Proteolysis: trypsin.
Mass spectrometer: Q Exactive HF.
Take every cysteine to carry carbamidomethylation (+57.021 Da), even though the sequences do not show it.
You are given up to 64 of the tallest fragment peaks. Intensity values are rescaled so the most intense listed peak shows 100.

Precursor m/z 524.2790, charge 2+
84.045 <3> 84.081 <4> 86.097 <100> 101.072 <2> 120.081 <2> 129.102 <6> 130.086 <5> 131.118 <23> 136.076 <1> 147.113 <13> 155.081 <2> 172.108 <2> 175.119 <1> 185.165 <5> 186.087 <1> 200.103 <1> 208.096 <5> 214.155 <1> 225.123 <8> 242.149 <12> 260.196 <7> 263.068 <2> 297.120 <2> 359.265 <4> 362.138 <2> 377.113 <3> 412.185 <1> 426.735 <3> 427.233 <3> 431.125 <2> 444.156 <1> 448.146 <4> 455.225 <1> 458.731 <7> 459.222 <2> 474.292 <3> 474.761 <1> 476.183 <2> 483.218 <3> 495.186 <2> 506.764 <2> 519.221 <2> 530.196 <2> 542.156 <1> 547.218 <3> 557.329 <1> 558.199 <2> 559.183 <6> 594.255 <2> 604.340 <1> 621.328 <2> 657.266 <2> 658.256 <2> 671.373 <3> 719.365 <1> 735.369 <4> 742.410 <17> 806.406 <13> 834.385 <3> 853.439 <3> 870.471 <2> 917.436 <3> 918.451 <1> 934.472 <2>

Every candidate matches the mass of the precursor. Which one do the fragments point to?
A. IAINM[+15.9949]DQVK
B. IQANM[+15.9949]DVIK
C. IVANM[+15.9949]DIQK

Best fit: B
Matched b and y ions by option: 2 for A, 10 for B and 2 for C.

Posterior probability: 99%
Interpreted peaks: 147.113 is y(1), 260.196 is y(2), 359.265 is y(3), 474.292 is y(4), 621.328 is y(5), 735.369 is y(6), 806.406 is y(7), 934.472 is y(8), 242.149 is b(2), 427.233 is b(4), 129.102 is y(1)-H2O, 130.086 is y(1)-NH3, 557.329 is y(5)-CH4SO, 671.373 is y(6)-CH4SO, 742.410 is y(7)-CH4SO, 870.471 is y(8)-CH4SO, 917.436 is y(8)-NH3, 458.731 is y(8)-H2O^2, 459.222 is y(8)-NH3^2, 225.123 is b(2)-NH3, 214.155 is a(2), 172.108 is internal QA-CO, 186.087 is internal AN, 200.103 is internal QA, 263.068 is internal M[+15.9949]D, 362.138 is internal M[+15.9949]DV, 377.113 is internal NM[+15.9949]D, 448.146 is internal ANM[+15.9949]D, 476.183 is internal NM[+15.9949]DV, 84.045 is immonium Q-NH3, 84.081 is immonium K-NH3, 86.097 is immonium L/I, 101.072 is immonium Q, 918.451 is y(8)-NH3 M+1